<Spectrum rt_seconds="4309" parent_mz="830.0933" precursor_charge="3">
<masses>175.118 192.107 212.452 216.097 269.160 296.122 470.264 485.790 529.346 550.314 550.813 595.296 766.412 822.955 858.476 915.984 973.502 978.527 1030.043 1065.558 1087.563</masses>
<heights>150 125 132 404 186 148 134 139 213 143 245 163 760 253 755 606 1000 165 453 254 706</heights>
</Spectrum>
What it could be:
* AGSVDLDDAIFGIDEIRGDILQR (near certain, 99%)
Modifications: none
Theoretical neutral mass: 2487.2605 Da
Precursor error: -1.0 ppm
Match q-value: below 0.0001
Species: Caulobacter vibrioides
Residues whose order the peaks leave open: A1-S3, F11-D14, I16-D19, I20-Q22
Labelled peaks:
* 175.118 = y1
* 216.097 = b3
* 470.264 = DILQ internal
* 485.790 = y8^2
* 529.346 = y4
* 550.314 = y9^2
* 766.412 = y13^2
* 822.955 = y14^2
* 858.476 = y15^2
* 915.984 = y16^2
* 973.502 = y17^2
* 1030.043 = y18^2
* 1087.563 = y19^2

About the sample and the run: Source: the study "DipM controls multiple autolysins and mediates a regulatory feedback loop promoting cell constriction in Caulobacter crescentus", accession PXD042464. The sample originates from Caulobacter vibrioides. Conditions of this sample: strain: NA1000 derivative; material: cells; extract: anti-FLAG co-immunoprecipitation after formaldehyde crosslinking. Digest: trypsin. Fragmentation: HCD; instrument: Q Exactive Plus.